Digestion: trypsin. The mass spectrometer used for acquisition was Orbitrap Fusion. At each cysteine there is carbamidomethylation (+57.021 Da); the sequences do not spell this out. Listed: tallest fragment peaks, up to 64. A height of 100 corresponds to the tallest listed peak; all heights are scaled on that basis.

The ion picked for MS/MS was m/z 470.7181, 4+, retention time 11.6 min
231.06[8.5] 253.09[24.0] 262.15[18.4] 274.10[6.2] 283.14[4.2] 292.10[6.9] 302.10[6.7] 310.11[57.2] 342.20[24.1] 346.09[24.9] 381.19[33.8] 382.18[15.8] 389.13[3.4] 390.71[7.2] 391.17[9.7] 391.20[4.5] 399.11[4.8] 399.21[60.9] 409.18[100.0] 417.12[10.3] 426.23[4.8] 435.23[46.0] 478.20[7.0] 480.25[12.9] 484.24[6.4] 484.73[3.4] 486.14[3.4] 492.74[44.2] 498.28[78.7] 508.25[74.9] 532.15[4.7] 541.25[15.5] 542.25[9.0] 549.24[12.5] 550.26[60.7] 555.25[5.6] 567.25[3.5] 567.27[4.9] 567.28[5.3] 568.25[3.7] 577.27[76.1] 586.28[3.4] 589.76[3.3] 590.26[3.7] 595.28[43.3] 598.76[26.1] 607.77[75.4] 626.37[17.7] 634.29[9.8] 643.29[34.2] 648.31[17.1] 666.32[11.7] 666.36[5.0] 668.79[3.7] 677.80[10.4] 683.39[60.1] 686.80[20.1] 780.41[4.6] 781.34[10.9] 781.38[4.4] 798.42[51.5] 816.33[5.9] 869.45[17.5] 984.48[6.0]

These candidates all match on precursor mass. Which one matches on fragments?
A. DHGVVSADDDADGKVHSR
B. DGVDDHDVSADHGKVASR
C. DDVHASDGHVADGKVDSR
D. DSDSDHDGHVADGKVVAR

Option: A; peptide: DHGVVSADDDADGKVHSR.

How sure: very high, 99%
Peak annotations: 231.06 is int(DD), 253.09 is b(2), 262.15 is y(2), 274.10 is int(SAD), 292.10 is b(3)-H2O, 302.10 is int(ADD), 310.11 is b(3), 342.20 is y(6)++, 346.09 is int(DDD), 381.19 is a(4), 382.18 is y(3)-NH3, 389.13 is int(SADD), 390.71 is y(7)-H2O++, 391.17 is b(4)-H2O, 391.20 is y(7)-NH3++, 399.21 is y(3), 409.18 is b(4), 417.12 is int(ADDD), 426.23 is y(8)-H2O++, 435.23 is y(8)++, 480.25 is a(5), 492.74 is y(9)++, 498.28 is y(4), 508.25 is b(5), 541.25 is y(10)-H2O++, 550.26 is y(10)++, 567.28 is a(6), 577.27 is b(6)-H2O, 595.28 is b(6), 598.76 is y(11)-H2O++, 607.77 is y(11)++, 626.37 is y(5), 634.29 is y(12)-H2O++, 643.29 is y(12)++, 648.31 is b(7)-H2O, 666.32 is b(7), 666.36 is y(6)-NH3, 677.80 is y(13)-H2O++, 683.39 is y(6), 686.80 is y(13)++, 780.41 is y(7)-H2O, 781.34 is b(8), 781.38 is y(7)-NH3, 798.42 is y(7), 869.45 is y(8), 984.48 is y(9)